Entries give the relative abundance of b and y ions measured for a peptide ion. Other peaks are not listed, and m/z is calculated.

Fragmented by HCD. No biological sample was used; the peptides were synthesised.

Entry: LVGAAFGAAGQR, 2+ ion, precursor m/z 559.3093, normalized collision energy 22
175.119  1% <y(1)>
213.160  3% <b(2)>
270.181  1% <b(3)>
303.178  1% <y(2)>
341.218  1% <b(4)>
360.199  1% <y(3)>
412.255  1% <b(5)>
431.236  1% <y(4)>
453.233  1% <y(10)++>
502.273  1% <y(5)>
502.767  1% <y(11)++>
559.295  100% <y(6)>
706.363  4% <y(7)>
777.400  2% <y(8)>
848.437  1% <y(9)>
905.459  6% <y(10)>

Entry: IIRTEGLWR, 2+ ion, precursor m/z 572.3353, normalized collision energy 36
175.119  100% <y(1)>
227.175  18% <b(2)>
361.198  11% <y(2)>
383.277  18% <b(3)>
459.251  23% <y(7)++>
474.282  3% <y(3)>
484.324  2% <b(4)>
485.279  2% <b(8)++>
515.793  15% <y(8)++>
531.304  57% <y(4)>
613.367  29% <b(5)>
660.346  25% <y(5)>
670.388  35% <b(6)>
761.394  84% <y(6)>
783.472  90% <b(7)>
969.552  35% <b(8)>

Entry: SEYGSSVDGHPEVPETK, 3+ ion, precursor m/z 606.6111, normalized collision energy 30
147.113  27% <y(1)>
217.082  99% <b(2)>
248.160  48% <y(2)>
377.203  4% <y(3)>
380.145  8% <b(3)>
400.213  7% <y(7)++>
474.256  57% <y(4)>
497.254  10% <y(9)++>
554.767  20% <y(10)++>
573.324  10% <y(5)>
604.301  14% <y(11)++>
647.817  28% <y(12)++>
691.333  40% <y(13)++>
719.844  100% <y(14)++>
799.420  57% <y(7)>
801.376  97% <y(15)++>
993.500  6% <y(9)>
1108.527  11% <y(10)>

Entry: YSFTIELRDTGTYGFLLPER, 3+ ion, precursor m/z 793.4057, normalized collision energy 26
175.119  12% <y(1)>
251.103  38% <b(2)>
387.729  3% <y(6)++>
398.171  2% <b(3)>
401.214  62% <y(3)>
497.771  3% <y(8)++>
499.219  19% <b(4)>
514.298  63% <y(4)>
612.303  2% <b(5)>
613.806  3% <b(10)++>
627.382  59% <y(5)>
692.841  8% <b(12)++>
762.894  21% <y(13)++>
774.451  30% <y(6)>
802.883  19% <b(14)++>
819.436  38% <y(14)++>
831.472  86% <y(7)>
876.417  13% <b(15)++>
883.957  92% <y(15)++>
932.959  3% <b(16)++>
940.499  67% <y(16)++>
991.023  89% <y(17)++>
994.536  24% <y(8)>
1064.557  100% <y(18)++>
1108.073  34% <y(19)++>
1152.605  4% <y(10)>
1226.605  7% <b(10)>
1368.679  3% <y(12)>
1384.674  11% <b(12)>
1604.759  3% <b(14)>

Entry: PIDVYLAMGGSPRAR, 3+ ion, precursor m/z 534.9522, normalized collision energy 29
175.119  8% <y(1)>
211.144  20% <b(2)>
322.185  4% <y(6)++>
326.171  17% <b(3)>
425.239  8% <b(4)>
451.735  11% <y(9)++>
508.277  19% <y(10)++>
588.303  5% <b(5)>
589.809  28% <y(11)++>
639.343  19% <y(12)++>
679.350  5% <b(13)++>
696.856  100% <y(13)++>
753.398  34% <y(14)++>

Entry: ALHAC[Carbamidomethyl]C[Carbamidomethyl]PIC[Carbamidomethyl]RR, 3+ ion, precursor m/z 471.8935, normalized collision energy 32
175.119  7% <y(1)>
185.128  2% <b(2)>
322.187  10% <b(3)>
331.220  1% <y(2)>
351.197  2% <y(5)++>
357.147  1% <b(6)++>
393.224  1% <b(4)>
431.213  4% <y(6)++>
491.251  2% <y(3)>
511.228  25% <y(7)++>
546.747  100% <y(8)++>
553.255  1% <b(5)>
615.276  52% <y(9)++>
671.818  2% <y(10)++>
701.388  1% <y(5)>
713.286  1% <b(6)>
861.418  1% <y(6)>
1021.449  1% <y(7)>

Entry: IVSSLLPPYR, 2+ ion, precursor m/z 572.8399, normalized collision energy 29
175.119  3% <y(1)>
213.160  30% <b(2)>
300.192  4% <b(3)>
338.182  1% <y(2)>
387.224  5% <b(4)>
435.235  4% <y(3)>
500.308  11% <b(5)>
532.288  100% <y(4)>
613.392  2% <b(6)>
645.372  38% <y(5)>
758.456  11% <y(6)>
845.488  15% <y(7)>
932.520  100% <y(8)>
1031.588  6% <y(9)>